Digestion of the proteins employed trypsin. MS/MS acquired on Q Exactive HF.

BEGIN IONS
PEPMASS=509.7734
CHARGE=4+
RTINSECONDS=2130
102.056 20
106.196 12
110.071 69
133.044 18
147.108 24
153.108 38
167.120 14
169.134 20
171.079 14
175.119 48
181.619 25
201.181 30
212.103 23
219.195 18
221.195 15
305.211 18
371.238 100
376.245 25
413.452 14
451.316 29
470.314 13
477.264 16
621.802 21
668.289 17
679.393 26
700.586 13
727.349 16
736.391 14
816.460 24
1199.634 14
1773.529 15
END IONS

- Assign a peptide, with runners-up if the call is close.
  {"[+304.2054]-FINHHC[+57.0215]EPNLVPVR": "almost certain, 99%"}

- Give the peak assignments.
  E immonium (102.056) | H immonium (110.071) | C(cam) immonium (133.044) | y1 (175.119) | PN internal (212.103) | whole tag (305.211) | y3 (371.238) | y4 (470.314) | b5++ (477.264) | b7++ (621.802) | b9++ (727.349) | b4 (816.460)